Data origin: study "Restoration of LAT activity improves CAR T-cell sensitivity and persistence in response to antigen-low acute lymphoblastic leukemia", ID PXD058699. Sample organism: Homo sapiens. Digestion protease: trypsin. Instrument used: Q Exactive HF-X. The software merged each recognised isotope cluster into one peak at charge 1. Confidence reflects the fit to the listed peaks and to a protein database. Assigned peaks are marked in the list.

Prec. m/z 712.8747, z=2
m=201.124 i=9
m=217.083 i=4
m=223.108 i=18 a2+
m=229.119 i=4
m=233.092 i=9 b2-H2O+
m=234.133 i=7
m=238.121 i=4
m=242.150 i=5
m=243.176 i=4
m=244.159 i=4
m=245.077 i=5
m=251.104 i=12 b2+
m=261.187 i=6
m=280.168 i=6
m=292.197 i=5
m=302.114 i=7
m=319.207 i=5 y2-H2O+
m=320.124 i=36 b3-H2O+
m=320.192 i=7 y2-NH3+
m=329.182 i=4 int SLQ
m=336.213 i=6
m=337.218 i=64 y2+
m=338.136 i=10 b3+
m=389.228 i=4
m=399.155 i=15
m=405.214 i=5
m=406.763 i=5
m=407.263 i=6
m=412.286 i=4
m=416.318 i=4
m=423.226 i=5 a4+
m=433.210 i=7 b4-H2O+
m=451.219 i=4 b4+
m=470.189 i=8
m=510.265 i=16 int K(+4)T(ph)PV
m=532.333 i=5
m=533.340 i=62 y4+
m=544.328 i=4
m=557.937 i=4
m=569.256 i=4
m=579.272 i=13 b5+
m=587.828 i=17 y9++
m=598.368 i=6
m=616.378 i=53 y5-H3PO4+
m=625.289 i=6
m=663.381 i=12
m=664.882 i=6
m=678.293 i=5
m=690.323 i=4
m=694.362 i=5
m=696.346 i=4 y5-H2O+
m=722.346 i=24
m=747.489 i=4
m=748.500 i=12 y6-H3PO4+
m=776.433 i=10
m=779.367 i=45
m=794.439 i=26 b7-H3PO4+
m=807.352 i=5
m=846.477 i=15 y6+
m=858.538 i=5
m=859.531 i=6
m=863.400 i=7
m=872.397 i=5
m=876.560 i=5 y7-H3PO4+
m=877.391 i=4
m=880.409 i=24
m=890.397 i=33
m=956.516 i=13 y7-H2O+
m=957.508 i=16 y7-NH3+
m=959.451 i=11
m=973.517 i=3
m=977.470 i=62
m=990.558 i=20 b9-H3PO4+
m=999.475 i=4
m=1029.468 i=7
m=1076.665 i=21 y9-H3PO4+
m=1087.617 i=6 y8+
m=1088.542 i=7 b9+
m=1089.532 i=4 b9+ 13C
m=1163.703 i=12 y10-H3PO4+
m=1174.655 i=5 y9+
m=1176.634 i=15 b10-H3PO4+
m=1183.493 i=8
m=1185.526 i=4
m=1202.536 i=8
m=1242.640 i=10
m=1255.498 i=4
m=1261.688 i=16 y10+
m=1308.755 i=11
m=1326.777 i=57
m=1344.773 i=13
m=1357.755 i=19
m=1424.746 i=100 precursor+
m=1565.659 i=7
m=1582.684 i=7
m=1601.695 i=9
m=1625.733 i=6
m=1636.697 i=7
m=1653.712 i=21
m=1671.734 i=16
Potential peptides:
#1 YSSLQK(+4)T(ph)PVWK(+4) (confidence 99%)
Modifications: a SILAC label on K6, phosphorylation on T7 and a SILAC label on K11
Theoretical neutral mass: 1423.7352 Da
Precursor mass error: -0.3 ppm
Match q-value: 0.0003
Protein match: Protein lin-9 homolog (LIN9, Q5TKA1)
Taxon: Homo sapiens
Observed mass: 1423.735 Da
Stretches of unproven order: K6-T7, P8-V9, W10-K11